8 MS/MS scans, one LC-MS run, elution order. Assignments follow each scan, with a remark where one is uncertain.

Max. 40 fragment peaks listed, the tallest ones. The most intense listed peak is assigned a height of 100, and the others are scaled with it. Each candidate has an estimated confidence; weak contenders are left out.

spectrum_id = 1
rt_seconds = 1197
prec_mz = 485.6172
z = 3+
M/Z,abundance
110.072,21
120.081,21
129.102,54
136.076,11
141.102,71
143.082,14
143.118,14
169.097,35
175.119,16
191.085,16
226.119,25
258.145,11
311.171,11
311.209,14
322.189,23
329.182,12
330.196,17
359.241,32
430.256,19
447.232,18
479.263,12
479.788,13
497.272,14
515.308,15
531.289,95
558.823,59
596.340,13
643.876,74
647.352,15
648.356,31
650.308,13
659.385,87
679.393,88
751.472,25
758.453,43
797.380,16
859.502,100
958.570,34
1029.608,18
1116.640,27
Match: PAGISAVTVKGDIAR
Confidence: 99%
Annotation:
ion	m/z
a2	141.10
b2	169.10
y1	175.12
b3	226.12
int GIS	258.15
int AGIS	329.18
y6^2+	330.20
y3	359.24
y8^2+	430.26
b6-H2O	479.26
y9^2+	479.79
b6	497.27
y10^2+	515.31
y5	531.29
y11^2+	558.82
b7	596.34
y13^2+	643.88
y6	659.39
y14^2+	679.39
y7	758.45
y8	859.50
y9	958.57
y10	1029.61
y11	1116.64

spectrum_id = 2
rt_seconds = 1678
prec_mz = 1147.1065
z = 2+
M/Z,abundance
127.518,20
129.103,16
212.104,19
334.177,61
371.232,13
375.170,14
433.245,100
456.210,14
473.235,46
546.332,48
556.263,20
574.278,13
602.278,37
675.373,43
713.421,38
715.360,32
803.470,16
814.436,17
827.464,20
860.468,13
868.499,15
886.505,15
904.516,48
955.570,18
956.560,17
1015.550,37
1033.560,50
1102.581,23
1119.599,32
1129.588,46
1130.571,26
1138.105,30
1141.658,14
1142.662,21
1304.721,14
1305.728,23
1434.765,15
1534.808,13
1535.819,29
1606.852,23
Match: ELTETLATEYSVKNPQIEVK isolated at M+1
Confidence: 90%
Annotation:
ion	m/z
y1-H2O	129.10
b5-H2O	556.26
b5	574.28
y6	713.42
y7	827.46
y8	955.57
prec-NH3^2+	1138.11
y10	1141.66
y10 iso1	1142.66
y11	1304.72
y11 iso1	1305.73
y13	1534.81
y13 iso1	1535.82

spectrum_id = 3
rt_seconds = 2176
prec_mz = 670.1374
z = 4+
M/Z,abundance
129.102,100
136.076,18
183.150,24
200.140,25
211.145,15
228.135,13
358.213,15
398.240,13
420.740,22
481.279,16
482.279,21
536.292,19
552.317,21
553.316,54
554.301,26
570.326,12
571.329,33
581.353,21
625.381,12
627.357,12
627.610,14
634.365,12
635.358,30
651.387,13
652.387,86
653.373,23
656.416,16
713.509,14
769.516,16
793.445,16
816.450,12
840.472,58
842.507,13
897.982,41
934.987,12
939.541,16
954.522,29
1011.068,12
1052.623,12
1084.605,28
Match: VAKPIFIIYEEAHLIVPQNRPTK isolated at M+1
Confidence: 90%
Annotation:
ion	m/z
y1-H2O	129.10
imm. Y	136.08
int PIF	358.21
y7^2+	420.74
b6	656.42
y20^3+	793.45
y14^2+	816.45
y7	840.47
y15^2+	897.98
y8	939.54
y16^2+	954.52
y17^2+	1011.07
y9	1052.62
y18^2+	1084.61

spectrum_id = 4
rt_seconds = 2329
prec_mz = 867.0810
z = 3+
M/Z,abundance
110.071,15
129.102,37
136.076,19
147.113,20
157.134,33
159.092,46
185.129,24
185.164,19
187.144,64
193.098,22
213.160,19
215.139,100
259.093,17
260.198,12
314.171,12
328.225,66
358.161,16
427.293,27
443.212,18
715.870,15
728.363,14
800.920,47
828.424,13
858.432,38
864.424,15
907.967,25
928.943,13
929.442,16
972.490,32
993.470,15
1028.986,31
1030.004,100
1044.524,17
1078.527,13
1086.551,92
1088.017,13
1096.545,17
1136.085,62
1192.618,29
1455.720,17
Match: AIEEVAEETGNPEFAKLVDYMDK isolated at M+1
Confidence: 90%
Annotation:
ion	m/z
y1-H2O	129.10
imm. Y	136.08
y1	147.11
a2	157.13
b2	185.13
b3	314.17
b4	443.21
y12^2+	728.36
y15^2+	864.42
y16^2+	928.94
y16^2+ iso1	929.44
y17^2+	993.47
y18^2+	1028.99
y19^2+	1078.53
y12	1455.72

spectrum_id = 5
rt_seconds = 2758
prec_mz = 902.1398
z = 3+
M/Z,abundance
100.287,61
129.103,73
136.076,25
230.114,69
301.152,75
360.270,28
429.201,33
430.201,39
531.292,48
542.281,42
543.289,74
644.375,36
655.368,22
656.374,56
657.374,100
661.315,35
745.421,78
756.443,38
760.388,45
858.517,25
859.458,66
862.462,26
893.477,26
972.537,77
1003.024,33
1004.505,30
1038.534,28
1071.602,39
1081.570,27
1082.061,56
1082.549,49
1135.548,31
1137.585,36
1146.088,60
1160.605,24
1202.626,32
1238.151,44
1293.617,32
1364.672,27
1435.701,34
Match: unknown

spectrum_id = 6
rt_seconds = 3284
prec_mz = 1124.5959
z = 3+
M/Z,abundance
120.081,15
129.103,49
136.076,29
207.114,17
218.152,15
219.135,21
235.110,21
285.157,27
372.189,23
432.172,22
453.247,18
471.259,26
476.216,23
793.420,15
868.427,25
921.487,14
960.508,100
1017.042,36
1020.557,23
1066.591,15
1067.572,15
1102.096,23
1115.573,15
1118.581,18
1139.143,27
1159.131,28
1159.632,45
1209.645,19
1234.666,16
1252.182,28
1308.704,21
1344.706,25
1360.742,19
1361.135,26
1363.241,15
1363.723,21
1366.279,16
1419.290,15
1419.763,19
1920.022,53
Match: AYTSAFNLSVNAVIPTSATVETIVQKAFNDAK isolated at M+1
Confidence: 90%
Annotation:
ion	m/z
imm. F	120.08
y1-H2O	129.10
imm. Y	136.08
a2	207.11
y2	218.15
b2	235.11
int VNA	285.16
int SVNA	372.19
b5-H2O	476.22
y7	793.42
b8	868.43
y8	921.49
y18^2+	960.51
y19^2+	1017.04
y9	1020.56
y20^2+	1066.59
y21^2+	1102.10
prec-NH3^3+	1118.58
y22^2+	1159.13
y22^2+ iso1	1159.63
y24^2+	1252.18
b26-H2O^2+	1344.71
y12	1363.72
y18	1920.02

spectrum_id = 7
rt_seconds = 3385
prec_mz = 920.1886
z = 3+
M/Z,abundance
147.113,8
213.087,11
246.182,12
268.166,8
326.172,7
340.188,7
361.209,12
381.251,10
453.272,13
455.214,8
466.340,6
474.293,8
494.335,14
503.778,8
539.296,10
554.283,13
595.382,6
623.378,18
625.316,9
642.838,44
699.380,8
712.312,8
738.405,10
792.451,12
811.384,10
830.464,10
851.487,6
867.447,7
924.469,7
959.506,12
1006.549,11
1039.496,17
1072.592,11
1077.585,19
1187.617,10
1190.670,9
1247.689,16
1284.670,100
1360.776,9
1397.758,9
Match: GLPLLEPEIVDALLPDLEEQVLDVK isolated at M+1
Confidence: 95%
Annotation:
ion	m/z
y1	147.11
int PD	213.09
y2	246.18
b3	268.17
int LPD	326.17
int LEP	340.19
y3	361.21
b4	381.25
int PLLE	453.27
int PDLE	455.21
a5	466.34
y4	474.29
b5	494.34
int PEIVD	554.28
a6	595.38
b6	623.38
int PEIVDA	625.32
y11^2+	642.84
y12^2+	699.38
int PDLEEQ	712.31
y7	830.46
y8	959.51
y9	1072.59
y10	1187.62
b12	1247.69
y11	1284.67
b13	1360.78
y12	1397.76

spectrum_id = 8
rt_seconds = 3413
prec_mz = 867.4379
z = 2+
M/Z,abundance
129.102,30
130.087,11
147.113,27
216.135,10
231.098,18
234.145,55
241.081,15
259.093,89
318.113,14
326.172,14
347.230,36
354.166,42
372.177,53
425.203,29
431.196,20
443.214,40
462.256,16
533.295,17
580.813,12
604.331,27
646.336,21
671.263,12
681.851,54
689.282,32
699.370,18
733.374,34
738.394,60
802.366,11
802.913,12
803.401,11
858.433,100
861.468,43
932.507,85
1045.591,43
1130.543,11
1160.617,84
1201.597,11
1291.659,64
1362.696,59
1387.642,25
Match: EEIAMDIAKEAADLSK
Confidence: 99%
Annotation:
ion	m/z
y1-H2O	129.10
y1-NH3	130.09
y1	147.11
y2-H2O	216.14
a2	231.10
y2	234.15
b2-H2O	241.08
b2	259.09
int AMD	318.11
y3	347.23
b3-H2O	354.17
b3	372.18
b4-H2O	425.20
int IAMD	431.20
b4	443.21
y4	462.26
y5	533.30
y11^2+	580.81
y6	604.33
y12^2+	646.34
y13^2+	681.85
b6	689.28
y7	733.37
y14^2+	738.39
b7	802.37
y15^2+	802.91
prec-H2O^2+	858.43
y8	861.47
y9	932.51
y10	1045.59
b10	1130.54
y11	1160.62
y12	1291.66
y13	1362.70
b13	1387.64

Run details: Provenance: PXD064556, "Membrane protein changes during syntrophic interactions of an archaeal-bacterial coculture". The study's record names Nitratidesulfovibrio vulgaris str. Hildenborough and Methanococcus maripaludis S2. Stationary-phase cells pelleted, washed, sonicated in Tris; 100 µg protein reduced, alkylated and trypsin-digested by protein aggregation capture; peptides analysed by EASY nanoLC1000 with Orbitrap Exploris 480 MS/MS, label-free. Sample details: treatment: monoculture; material: whole cells; medium: CCMA medium, anaerobic, 37 °C; time: stationary phase. Digestion was done with trypsin. The mass spectrometer used was Orbitrap Exploris 480, with HCD as the fragmentation method.